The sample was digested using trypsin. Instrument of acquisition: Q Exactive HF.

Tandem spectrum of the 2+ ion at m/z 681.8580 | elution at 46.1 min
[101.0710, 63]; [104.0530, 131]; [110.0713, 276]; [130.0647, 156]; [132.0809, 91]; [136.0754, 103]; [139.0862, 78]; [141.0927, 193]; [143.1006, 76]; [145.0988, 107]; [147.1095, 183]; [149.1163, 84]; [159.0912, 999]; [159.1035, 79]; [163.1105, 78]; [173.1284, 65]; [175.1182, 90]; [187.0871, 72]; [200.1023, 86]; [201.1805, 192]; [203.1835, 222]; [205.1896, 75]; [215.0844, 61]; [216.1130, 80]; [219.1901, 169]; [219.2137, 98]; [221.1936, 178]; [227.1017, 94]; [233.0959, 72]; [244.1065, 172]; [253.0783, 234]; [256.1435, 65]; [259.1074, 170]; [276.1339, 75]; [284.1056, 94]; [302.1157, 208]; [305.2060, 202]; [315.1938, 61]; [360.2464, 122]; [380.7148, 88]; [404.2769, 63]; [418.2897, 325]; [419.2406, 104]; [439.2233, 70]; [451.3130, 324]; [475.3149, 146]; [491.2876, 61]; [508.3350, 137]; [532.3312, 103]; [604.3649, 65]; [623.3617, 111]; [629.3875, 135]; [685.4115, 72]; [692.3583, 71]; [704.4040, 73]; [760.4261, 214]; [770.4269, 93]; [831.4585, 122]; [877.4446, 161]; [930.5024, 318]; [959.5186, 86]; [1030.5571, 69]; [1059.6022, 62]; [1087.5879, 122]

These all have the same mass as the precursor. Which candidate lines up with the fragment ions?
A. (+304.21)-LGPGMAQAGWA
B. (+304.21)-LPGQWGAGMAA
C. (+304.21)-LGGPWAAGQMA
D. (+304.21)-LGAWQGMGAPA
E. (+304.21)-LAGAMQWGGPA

A, i.e. (+304.21)-LGPGMAQAGWA.

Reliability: very high, 99%
What each peak is:
| m/z | ion |
|---|---|
| 101.0710 | Imm-Q |
| 104.0530 | Imm-M |
| 159.0912 | Imm-W |
| 276.1339 | y2 |
| 418.2897 | b1 |
| 475.3149 | b2 |
| 629.3875 | b4 |
| 760.4261 | b5 |
| 831.4585 | b6 |
| 959.5186 | b7 |
| 1030.5571 | b8 |
| 1087.5879 | b9 |